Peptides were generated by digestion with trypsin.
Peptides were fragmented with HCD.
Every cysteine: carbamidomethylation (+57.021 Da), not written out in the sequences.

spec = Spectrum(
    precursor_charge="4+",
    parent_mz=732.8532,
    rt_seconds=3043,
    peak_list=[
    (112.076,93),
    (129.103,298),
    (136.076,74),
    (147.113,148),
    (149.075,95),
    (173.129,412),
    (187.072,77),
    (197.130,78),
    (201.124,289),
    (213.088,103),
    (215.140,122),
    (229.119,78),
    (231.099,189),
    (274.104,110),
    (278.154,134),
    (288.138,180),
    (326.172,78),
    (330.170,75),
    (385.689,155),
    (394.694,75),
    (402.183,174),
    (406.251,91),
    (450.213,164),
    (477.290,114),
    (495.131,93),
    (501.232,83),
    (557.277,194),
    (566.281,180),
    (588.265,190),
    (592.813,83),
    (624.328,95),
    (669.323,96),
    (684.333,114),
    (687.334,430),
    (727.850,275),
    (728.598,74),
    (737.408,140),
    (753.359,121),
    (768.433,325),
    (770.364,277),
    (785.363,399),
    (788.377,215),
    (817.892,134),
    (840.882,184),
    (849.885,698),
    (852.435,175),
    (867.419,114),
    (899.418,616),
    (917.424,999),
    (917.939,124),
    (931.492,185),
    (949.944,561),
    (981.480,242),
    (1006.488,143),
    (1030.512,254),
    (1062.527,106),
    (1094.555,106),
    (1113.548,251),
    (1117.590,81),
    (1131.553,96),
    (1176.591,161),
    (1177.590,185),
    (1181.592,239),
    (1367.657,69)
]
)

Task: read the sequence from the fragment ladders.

With m/z 732.8532 and charge 4+, the precursor has a neutral mass of 2927.384 Da.

For the y series, read from the C-terminus and start from water plus a proton (19.018):
y1 147.113: +128.095 = K
y2 278.154: +131.041 = M
y3 406.251: +128.097 = K
y4 477.290: +71.039 = A
y5 624.328: +147.038 = M(+15.99)
y6 737.408: +113.080 = L/I
y7 852.435: +115.027 = D
y8 981.480: +129.045 = E
y9 1094.555: +113.075 = L/I
y10 1181.592: +87.037 = S
y ion 1367.657: +186.065 = a mass that would fit W, or A + D, or E + G
The gap from the last y ion to the whole peptide (MH+) is 1560.73, which corresponds to an unread stretch

The b-ion series, read from the N-terminus, with a start of 1.007 (one proton):
b ion 501.232: +500.225 = an unread stretch
b ion 588.265: +87.033 = S
b ion 687.334: +99.069 = V
b ion 788.377: +101.043 = T
b ion 917.424: +129.047 = E
b ion 1030.512: +113.088 = L/I
b ion 1131.553: +101.041 = T

Between the cleavages of b 1131.553 and y 1367.657, by the precursor mass: 430.19 = an unread stretch

Result: <500.225>SVTELT<430.19><186.065>SLEDLM[Oxidation]AKMK, incomplete where a mass is shown. L is written for L/I.

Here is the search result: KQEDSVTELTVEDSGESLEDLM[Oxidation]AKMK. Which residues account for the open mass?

Gap 500.225 -> KQED (500.223)
Gap 430.19 -> VEDS (430.170)
Gap 186.065 -> GE (186.064)
The whole peptide comes to 2927.363 Da, against 2927.384 measured.

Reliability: secure
Fragment assignments: 129.103 [y1-H2O], 147.113 [y1], 173.129 [internal VT-CO], 187.072 [internal GE], 197.130 [internal LT-H2O], 201.124 [internal VT], 213.088 [internal TE-H2O], 215.140 [internal LT], 229.119 [internal VE], 231.099 [internal TE], 274.104 [internal SGE], 278.154 [y2], 330.170 [internal VTE], 385.689 [b7-H2O 2+], 394.694 [b7 2+], 406.251 [y3], 450.213 [b8-H2O 2+], 477.290 [y4], 501.232 [b4], 557.277 [b10-H2O 2+], 566.281 [b10 2+], 588.265 [b5], 624.328 [y5], 669.323 [b6-H2O], 684.333 [y12 2+], 687.334 [b6], 727.850 [y13 2+], 728.598 [p-NH3 4+], 737.408 [y6], 753.359 [y14-CH4SO 2+], 770.364 [b7-H2O], 785.363 [y14 2+], 788.377 [b7], 840.882 [y15-H2O 2+], 849.885 [y15 2+], 852.435 [y7], 867.419 [y16-CH4SO 2+], 899.418 [y16 2+], 917.424 [b8], 917.939 [y17-CH4SO 2+], 949.944 [y17 2+], 981.480 [y8], 1006.488 [y18 2+], 1030.512 [b9], 1094.555 [y9], 1113.548 [b10-H2O], 1117.590 [y10-CH4SO], 1131.553 [b10], 1181.592 [y10], 1367.657 [y12]